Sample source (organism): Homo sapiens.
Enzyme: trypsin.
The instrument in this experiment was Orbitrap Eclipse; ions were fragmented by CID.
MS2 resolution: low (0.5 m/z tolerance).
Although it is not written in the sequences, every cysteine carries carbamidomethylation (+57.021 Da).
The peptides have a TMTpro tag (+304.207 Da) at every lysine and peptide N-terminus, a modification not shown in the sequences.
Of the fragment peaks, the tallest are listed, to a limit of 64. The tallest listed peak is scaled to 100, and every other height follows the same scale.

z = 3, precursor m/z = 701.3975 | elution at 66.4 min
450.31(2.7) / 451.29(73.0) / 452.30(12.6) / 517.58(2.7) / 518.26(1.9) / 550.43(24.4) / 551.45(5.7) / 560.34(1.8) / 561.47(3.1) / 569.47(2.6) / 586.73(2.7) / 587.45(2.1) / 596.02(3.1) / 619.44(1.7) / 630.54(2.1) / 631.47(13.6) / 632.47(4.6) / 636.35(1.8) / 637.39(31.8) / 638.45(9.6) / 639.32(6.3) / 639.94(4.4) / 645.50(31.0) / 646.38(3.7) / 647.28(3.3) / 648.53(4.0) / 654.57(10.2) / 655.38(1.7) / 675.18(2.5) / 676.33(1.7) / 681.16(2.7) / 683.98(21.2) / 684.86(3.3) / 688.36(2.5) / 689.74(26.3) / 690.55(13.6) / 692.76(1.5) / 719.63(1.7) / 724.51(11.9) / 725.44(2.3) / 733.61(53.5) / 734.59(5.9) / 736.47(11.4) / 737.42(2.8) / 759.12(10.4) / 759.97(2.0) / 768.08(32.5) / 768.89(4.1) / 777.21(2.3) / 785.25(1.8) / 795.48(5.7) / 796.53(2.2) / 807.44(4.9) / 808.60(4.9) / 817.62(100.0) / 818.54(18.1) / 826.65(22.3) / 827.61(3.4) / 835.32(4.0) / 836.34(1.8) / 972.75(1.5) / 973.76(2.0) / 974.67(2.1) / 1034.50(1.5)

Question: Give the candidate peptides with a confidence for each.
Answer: SGNIINMSSVASSVK - almost certain, 99%

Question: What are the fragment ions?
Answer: 817.62 is b14-H2O^2, 451.29 is y1, 733.61 is b12^2, 768.08 is b13-H2O^2, 637.39 is y3, 645.50 is b10-H2O^2, 689.74 is b11^2, 550.43 is y2, 826.65 is b14^2, 452.30 is y1 M+1, 724.51 is y4, 654.57 is b10^2, 638.45 is y3 M+1, 551.45 is y2 M+1, 795.48 is y5, 725.44 is y4 M+1, 796.53 is y5 M+1

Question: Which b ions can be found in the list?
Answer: b10, b11, b12 and b14.

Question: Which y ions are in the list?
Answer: y1, y2, y3, y4 and y5.

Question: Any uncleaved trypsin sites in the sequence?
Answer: None were missed.

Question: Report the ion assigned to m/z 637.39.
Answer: The m/z 637.39 peak is y3, meaning the last 3 residues (SVK), charge 1+.